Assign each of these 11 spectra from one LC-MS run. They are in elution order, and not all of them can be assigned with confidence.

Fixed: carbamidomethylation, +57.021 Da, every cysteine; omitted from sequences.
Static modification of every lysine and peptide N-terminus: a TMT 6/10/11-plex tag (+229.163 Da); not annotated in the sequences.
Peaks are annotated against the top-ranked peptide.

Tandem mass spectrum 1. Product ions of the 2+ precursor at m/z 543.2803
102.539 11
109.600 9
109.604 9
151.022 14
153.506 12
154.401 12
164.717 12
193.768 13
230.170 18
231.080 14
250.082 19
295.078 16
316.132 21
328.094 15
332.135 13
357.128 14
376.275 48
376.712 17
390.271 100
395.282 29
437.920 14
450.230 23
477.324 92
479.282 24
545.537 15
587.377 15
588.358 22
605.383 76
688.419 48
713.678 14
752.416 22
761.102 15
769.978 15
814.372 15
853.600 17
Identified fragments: no ion series assigned
Call: unassigned

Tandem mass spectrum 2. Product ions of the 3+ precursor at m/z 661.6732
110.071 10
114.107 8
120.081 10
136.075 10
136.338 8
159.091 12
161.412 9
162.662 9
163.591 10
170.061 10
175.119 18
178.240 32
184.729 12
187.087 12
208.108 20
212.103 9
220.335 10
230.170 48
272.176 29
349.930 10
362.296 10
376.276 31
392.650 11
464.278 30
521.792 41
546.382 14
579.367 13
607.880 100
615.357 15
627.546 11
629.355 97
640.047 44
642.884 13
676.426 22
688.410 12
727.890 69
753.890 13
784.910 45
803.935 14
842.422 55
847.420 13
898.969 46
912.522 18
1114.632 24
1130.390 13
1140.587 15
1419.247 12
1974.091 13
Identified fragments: no ion series assigned
Call: no peptide assigned

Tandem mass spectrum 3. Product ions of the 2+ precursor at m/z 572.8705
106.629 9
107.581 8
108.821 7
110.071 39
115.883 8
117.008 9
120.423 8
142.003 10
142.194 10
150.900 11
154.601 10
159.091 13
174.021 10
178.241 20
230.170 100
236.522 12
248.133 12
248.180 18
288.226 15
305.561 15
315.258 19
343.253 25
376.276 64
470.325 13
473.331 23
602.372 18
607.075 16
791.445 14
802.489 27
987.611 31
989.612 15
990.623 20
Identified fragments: no ion series assigned
Call: unassigned

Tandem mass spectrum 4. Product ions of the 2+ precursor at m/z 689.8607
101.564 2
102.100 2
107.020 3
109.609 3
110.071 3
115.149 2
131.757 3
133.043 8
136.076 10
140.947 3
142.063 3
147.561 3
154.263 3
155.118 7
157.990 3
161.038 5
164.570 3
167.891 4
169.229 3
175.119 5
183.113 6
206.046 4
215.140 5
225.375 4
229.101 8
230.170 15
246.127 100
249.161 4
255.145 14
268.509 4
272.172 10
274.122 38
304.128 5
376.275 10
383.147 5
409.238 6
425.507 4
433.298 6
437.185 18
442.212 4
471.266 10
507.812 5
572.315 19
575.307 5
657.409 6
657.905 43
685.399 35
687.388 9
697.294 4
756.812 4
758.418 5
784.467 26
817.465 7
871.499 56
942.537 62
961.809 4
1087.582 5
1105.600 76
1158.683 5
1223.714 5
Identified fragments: no ion series assigned
Call: unidentified

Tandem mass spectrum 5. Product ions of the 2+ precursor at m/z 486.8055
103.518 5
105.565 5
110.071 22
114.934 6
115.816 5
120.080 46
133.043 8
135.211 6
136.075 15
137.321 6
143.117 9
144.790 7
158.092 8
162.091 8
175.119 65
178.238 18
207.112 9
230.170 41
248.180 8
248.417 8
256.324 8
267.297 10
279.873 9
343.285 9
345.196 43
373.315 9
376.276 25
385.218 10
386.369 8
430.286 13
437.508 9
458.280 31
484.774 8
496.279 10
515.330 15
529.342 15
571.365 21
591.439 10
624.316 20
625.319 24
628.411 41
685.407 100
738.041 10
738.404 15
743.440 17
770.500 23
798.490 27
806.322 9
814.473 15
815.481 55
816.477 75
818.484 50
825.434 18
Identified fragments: 158.092 is y1-NH3 | 175.119 is y1 | 230.170 is intact tag | 345.196 is b1 | 385.218 is y4-NH3 | 430.286 is a2 | 458.280 is b2 | 515.330 is y5 | 571.365 is b3 | 628.411 is y6 | 685.407 is b5 | 770.500 is a6 | 798.490 is b6
Call: DILGGIR (very low); alternatively DILGGLR (very low)

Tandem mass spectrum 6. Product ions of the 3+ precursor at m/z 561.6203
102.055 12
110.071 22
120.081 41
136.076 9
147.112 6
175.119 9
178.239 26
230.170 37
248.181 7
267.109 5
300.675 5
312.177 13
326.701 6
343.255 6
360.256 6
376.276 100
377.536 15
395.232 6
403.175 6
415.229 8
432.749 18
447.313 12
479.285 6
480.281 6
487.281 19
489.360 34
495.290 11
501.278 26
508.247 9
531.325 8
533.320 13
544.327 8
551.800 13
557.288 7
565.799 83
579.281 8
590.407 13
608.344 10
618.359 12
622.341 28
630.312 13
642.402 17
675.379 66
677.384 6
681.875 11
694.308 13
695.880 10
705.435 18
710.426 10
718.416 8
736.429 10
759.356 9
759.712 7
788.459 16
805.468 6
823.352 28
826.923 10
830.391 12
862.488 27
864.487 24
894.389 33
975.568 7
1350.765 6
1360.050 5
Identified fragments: no ion series assigned
Call: no confident match

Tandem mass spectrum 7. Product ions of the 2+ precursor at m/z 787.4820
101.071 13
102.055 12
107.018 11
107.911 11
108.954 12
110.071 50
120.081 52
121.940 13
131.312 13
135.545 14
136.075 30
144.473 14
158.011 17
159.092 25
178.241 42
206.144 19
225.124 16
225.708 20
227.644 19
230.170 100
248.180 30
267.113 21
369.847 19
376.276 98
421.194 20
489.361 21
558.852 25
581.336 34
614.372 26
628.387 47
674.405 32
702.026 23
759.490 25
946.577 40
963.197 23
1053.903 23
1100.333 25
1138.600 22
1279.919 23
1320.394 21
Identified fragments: no ion series assigned
Call: unknown

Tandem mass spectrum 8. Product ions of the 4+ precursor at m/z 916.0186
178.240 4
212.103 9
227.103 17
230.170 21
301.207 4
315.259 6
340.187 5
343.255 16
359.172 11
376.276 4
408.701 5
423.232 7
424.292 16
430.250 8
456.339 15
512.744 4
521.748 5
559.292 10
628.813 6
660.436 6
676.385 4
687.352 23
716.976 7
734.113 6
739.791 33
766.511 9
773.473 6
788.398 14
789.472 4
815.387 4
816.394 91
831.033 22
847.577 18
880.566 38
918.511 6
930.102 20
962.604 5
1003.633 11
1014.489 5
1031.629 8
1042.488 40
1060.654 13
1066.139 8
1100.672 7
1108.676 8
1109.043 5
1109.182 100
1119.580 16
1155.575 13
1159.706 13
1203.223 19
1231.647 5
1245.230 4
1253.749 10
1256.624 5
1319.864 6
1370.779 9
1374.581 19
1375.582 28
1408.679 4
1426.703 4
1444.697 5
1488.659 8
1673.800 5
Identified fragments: no ion series assigned
Call: no peptide assigned

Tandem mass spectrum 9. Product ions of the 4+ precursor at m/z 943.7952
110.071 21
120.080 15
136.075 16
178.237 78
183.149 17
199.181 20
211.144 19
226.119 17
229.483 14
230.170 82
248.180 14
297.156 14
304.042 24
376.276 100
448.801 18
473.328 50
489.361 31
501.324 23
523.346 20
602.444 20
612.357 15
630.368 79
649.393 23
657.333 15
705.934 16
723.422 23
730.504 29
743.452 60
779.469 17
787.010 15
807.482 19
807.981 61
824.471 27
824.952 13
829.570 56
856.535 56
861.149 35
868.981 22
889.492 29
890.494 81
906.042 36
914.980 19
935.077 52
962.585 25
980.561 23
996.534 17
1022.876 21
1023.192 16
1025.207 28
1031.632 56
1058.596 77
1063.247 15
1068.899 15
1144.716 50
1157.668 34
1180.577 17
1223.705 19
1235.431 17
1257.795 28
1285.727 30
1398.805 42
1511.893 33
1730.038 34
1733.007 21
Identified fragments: no ion series assigned
Call: not identified

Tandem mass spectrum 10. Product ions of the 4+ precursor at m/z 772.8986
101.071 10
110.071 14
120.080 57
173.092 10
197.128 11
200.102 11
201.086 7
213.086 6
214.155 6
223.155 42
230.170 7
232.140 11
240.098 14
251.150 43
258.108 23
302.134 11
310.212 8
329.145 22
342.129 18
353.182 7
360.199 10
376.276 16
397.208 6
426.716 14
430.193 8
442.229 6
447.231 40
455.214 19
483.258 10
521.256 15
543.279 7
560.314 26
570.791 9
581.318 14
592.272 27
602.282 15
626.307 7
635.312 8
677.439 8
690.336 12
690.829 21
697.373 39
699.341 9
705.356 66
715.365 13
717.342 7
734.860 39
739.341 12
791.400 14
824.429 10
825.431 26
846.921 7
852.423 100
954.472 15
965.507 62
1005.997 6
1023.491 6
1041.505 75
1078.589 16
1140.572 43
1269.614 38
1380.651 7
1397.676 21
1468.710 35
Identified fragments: no ion series assigned
Call: unknown

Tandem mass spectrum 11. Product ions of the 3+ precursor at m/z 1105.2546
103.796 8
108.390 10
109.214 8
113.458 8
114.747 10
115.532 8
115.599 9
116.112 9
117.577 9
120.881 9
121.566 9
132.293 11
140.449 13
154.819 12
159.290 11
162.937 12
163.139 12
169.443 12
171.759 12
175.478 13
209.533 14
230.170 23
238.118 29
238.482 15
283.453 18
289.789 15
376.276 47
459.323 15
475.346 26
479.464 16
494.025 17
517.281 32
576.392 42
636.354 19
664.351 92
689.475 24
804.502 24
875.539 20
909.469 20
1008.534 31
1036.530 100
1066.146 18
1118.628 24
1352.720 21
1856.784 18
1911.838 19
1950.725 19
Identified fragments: no ion series assigned
Call: not identified

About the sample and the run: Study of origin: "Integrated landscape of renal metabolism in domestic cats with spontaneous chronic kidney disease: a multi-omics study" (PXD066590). Sample species: Felis catus. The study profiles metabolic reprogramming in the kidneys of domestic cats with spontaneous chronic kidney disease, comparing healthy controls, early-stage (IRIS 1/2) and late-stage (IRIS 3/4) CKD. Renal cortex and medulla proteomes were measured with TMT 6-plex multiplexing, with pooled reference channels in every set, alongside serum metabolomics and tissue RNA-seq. Experimental condition: material: kidney medulla. The proteins had been digested by trypsin. The instrument used was Orbitrap Fusion Lumos.